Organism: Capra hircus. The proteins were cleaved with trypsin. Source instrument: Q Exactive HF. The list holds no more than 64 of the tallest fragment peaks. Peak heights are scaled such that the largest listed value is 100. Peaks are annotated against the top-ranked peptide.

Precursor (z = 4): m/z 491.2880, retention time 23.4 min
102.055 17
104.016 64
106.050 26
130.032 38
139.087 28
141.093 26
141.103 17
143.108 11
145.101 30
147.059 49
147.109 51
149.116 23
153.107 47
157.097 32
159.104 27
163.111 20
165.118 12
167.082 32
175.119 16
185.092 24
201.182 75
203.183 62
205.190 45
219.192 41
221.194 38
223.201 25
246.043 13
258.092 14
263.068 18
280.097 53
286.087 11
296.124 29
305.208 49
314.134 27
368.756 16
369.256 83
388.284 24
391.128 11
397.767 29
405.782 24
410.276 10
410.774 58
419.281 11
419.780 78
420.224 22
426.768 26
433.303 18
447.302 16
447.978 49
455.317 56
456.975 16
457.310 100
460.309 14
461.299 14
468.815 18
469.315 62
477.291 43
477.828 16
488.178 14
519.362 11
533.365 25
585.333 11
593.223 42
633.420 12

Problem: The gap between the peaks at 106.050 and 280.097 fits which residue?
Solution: The peaks are 174.047 apart, matching cysteine (C) with propionamide with residue mass 174.046.

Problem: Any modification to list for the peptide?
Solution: Yes (an iTRAQ 8-plex tag on the N-terminus, an iTRAQ 8-plex tag on K1, an iTRAQ 8-plex tag on K4 and propionamide on C8).

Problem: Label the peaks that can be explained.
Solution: 106.050 [y1] | 280.097 [y2] | 593.223 [y5] | 369.256 [b1++] | 419.780 [b2++] | 469.315 [b3++] | 457.310 [b4+++] | 391.128 [y3-H2O] | 410.774 [b2-H2O++] | 460.309 [b3-H2O++] | 296.124 [PSE-H2O internal] | 314.134 [PSE internal] | 488.178 [PSEC[Propionamide] internal] | 633.420 [TVK[iTRAQ8plex] internal] | 102.055 [imm(E)] | 305.208 [cleaved tag]

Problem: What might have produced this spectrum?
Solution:
- [iTRAQ8plex]-K[iTRAQ8plex]TVK[iTRAQ8plex]PSEC[Propionamide]S | 0.90

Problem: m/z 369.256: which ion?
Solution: Peak m/z 369.256 -> b1++: the first residue (K), charge 2+.

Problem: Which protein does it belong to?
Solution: Ig-like domain-containing protein (A0A8C2RJE4), residues 203 to 211 (not unique: other genes encoding it, 3).

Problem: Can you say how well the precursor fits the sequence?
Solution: The error is -7.9 ppm relative to the theoretical m/z of 491.2919.

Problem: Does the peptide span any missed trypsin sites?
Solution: Missed cleavages: 1; C-terminal to K1.